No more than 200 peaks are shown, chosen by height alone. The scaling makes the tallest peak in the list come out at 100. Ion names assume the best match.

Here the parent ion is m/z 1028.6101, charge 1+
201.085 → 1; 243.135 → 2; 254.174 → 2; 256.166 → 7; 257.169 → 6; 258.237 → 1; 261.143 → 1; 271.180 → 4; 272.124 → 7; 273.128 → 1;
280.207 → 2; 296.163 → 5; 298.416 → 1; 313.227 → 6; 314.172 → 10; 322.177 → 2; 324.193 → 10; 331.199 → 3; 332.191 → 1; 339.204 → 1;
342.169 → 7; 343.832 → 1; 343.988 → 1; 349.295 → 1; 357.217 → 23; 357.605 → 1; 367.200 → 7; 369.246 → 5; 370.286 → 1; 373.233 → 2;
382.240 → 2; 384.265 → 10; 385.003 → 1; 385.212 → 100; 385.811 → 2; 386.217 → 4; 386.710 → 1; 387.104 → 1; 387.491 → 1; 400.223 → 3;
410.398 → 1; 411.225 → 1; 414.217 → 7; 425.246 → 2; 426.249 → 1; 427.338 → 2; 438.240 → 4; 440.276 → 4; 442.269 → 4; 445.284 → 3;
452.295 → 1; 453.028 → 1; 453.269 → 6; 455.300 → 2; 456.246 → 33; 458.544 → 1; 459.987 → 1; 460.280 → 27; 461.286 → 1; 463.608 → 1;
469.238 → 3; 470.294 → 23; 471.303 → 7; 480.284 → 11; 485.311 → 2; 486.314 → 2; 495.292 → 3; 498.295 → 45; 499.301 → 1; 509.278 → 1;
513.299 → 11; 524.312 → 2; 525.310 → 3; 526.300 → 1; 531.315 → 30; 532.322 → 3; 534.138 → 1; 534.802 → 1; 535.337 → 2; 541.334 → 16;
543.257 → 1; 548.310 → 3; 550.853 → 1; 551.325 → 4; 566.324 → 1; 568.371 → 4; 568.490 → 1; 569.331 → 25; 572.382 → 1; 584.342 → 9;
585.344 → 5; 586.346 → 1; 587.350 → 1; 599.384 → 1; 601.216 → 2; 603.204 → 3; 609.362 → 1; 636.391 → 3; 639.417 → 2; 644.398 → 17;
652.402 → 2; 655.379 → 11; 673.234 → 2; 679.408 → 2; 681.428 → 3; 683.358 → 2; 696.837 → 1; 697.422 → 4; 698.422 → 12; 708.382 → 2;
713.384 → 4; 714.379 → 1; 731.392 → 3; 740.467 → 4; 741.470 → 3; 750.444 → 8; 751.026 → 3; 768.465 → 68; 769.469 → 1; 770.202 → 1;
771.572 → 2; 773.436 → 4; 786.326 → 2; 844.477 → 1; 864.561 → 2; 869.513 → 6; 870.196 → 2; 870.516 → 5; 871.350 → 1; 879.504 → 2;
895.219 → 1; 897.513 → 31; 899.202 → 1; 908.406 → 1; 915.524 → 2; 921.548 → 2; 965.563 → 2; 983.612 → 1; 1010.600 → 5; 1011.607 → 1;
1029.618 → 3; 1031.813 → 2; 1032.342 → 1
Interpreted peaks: b4 (385.212) | b8 (768.465) | b5 (498.295) | b9 (897.513) | y5 (531.315) | y4 (460.280) | b6 (569.331) | a4 (357.217) | a5 (470.294) | y6 (644.398) | a6 (541.334) | y5-H2O (513.299) | b5-H2O (480.284) | int IAKA (384.265) | y3-H2O (314.172) | b8-H2O (750.444) | a5 13C (471.303) | b3 (256.166) | int IAK (313.227) | a9 (869.513) | a9 13C (870.516) | p-H2O (1010.600) | int AKA (271.180) | b6-H2O (551.325) | y7 (773.436) | b7 (697.422) | b4 13C (386.217) | a8 (740.467) | y4-H2O (442.269) | int AKAE (400.223) | a8 13C (741.470) | y5 13C (532.322) | b9-H2O (879.504) | y2-H2O (243.135) | b7-H2O (679.408) | b8 13C (769.469) | y3 (332.191) | y2 (261.143) | int AE (201.085) | y8 (844.477) | b5 13C (499.301) | p-H2O 13C (1011.607) | y4 13C (461.286)
First choice: ALAEIAKAEL
Confidence in the match: secure
Other contenders: none in contention
Modified residues: none; Chemical formula: C46H81N11O15; Bond coverage: 8 of 9; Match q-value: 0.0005; Source protein: Splicing factor, proline- and glutamine-rich (SFPQ, P23246); Protein positions: 343-352

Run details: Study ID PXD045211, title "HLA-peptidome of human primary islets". The sample derives from Homo sapiens. The sample: material: pancreatic islets; clinical group: non-diabetic donor; treatment: none (untreated); extract: HLA class I-bound peptides (W6/32 immunoprecipitation). The peptides were not produced by a protease digestion step. MS used: timsTOF SCP.